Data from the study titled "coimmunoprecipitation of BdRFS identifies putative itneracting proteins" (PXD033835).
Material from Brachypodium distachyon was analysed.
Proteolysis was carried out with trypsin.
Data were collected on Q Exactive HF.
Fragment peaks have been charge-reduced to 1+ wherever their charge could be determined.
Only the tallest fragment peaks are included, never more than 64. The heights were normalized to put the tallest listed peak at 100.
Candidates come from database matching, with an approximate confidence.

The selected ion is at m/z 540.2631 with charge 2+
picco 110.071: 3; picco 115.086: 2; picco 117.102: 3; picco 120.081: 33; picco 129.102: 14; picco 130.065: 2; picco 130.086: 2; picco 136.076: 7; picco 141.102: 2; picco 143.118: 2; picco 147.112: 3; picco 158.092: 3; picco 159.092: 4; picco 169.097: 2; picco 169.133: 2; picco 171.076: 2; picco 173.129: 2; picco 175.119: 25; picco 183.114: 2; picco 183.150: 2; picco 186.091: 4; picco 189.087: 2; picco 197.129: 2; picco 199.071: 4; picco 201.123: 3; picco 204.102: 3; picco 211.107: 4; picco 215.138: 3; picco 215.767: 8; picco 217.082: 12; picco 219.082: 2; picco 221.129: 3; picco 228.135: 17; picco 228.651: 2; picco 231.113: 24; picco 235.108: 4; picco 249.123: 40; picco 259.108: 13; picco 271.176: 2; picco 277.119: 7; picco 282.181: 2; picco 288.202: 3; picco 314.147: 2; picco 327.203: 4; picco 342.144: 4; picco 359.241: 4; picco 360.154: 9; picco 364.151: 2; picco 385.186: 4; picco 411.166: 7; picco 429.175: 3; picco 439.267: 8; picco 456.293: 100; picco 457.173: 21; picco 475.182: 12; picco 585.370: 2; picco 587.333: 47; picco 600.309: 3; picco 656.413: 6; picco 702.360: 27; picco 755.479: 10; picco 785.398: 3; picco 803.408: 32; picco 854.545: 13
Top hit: EFTDMPALR
Confidence in the match: confident, 99%
Could also be: none in contention
Cleavages seen: 7 of 8 | Protein match: peptidylprolyl isomerase (BRADI_5g02990v3, A0A0Q3E2B0) | Protein positions: 91-99 | Organism: Brachypodium distachyon | Measured neutral mass: 1078.512 Da
Assignments: 120.08 (immonium F) | 141.10 (int PA-CO) | 158.09 (y1-NH3) | 169.10 (int PA) | 175.12 (y1) | 189.09 (int TD-CO) | 199.07 (int TD-H2O) | 217.08 (int TD) | 228.65 (y4++) | 249.12 (a2) | 259.11 (b2-H2O) | 271.18 (y2-NH3) | 277.12 (b2) | 282.18 (int PAL) | 288.20 (y2) | 359.24 (y3) | 360.15 (b3-H2O) | 364.15 (int FTD) | 439.27 (y4-NH3) | 456.29 (y4) | 475.18 (b4-H2O) | 587.33 (y5) | 702.36 (y6) | 785.40 (y7-H2O) | 803.41 (y7)